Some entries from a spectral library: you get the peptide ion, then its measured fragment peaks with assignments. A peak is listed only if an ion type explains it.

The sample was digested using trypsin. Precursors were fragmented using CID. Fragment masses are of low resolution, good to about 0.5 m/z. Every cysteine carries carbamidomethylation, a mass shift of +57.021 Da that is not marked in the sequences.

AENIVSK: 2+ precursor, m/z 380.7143
- 129.10(4%) [y1-H2O]
- 147.09(6%) [y1]
- 173.09(17%) [a2]
- 201.06(24%) [b2]
- 216.14(2%) [y2-H2O]
- 234.18(14%) [y2]
- 400.27(6%) [a4]
- 428.17(10%) [b4]
- 446.34(11%) [y4]
- 447.43(2%) [y4 isotope]
- 499.26(2%) [a5]
- 510.24(3%) [b5-NH3]
- 527.15(7%) [b5]
- 528.22(1%) [b5 isotope]
- 543.33(3%) [y5-NH3]
- 560.34(100%) [y5]
- 561.31(16%) [y5 isotope]
- 614.31(4%) [b6]
- 671.32(3%) [y6-H2O]
- 689.40(8%) [y6]
- 690.43(1%) [y6 isotope]
Confidence in the match: 99%

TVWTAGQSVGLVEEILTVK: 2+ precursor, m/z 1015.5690
- 347.38(3%) [y3]
- 460.40(7%) [y4]
- 541.33(8%) [b5-H2O]
- 559.32(4%) [b5]
- 573.46(4%) [y5]
- 598.35(5%) [b6-H2O]
- 702.50(5%) [y6]
- 726.44(7%) [b7-H2O]
- 744.46(6%) [b7]
- 813.47(9%) [b8-H2O]
- 814.27(5%) [b8-H2O isotope]
- 822.71(6%) [y16(2+)]
- 831.54(26%) [y7 or b8]
- 930.56(35%) [y8 or b9]
- 1043.70(14%) [y9]
- 1044.83(7%) [y9 isotope]
- 1082.55(9%) [b11-H2O]
- 1100.68(100%) [y10]
- 1101.75(49%) [y10 isotope]
- 1181.65(5%) [b12-H2O]
- 1199.72(31%) [y11 or b12]
- 1268.77(3%) [y12-H2O]
- 1286.81(38%) [y12]
- 1287.85(20%) [y12 isotope]
- 1397.94(3%) [y13-NH3]
- 1414.91(6%) [y13]
- 1415.94(4%) [y13 isotope]
- 1453.97(4%) [y14-H2O]
- 1455.01(3%) [y14-H2O isotope]
- 1471.93(26%) [y14]
- 1472.89(16%) [y14 isotope]
- 1542.92(10%) [y15]
- 1543.96(7%) [y15 isotope]
- 1570.85(6%) [b15]
- 1643.92(7%) [y16]
- 1645.09(4%) [y16 isotope]
- 1683.79(8%) [b16]
Confidence in the match: 99%

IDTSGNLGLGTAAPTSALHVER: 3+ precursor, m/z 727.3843
- 403.36(9%) [y3]
- 505.49(73%) [y9(2+)]
- 571.33(19%) [b6-NH3]
- 576.58(27%) [y11(2+)]
- 651.66(37%) [y20(3+)]
- 653.39(18%) [y5]
- 740.74(81%) [y15(2+)]
- 797.23(52%) [y16(2+)]
- 811.56(14%) [y7]
- 882.84(81%) [y18(2+)]
- 912.59(11%) [y8]
- 926.33(63%) [y19(2+)]
- 976.81(90%) [y20(2+)]
- 1009.59(100%) [y9]
- 1010.60(59%) [y9 isotope]
- 1034.35(42%) [y21(2+)]
- 1080.66(15%) [y10]
Confidence in the match: 99%

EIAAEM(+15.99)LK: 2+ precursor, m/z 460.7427
- 147.10(8%) [y1]
- 215.16(6%) [a2]
- 225.08(4%) [b2-H2O]
- 260.27(10%) [y2]
- 296.21(41%) [b3-H2O]
- 314.19(4%) [b3]
- 367.24(38%) [b4-H2O]
- 368.38(3%) [b4-H2O isotope]
- 496.27(11%) [b5-H2O]
- 518.35(3%) [y4-H2O]
- 536.23(100%) [y4]
- 537.17(10%) [y4 isotope]
- 589.36(6%) [y5-H2O]
- 607.29(48%) [y5]
- 608.25(5%) [y5 isotope]
- 643.18(8%) [b6-H2O]
- 660.36(11%) [y6-H2O]
- 678.37(42%) [y6]
- 679.35(3%) [y6 isotope]
- 756.35(8%) [b7-H2O]
Confidence in the match: 99%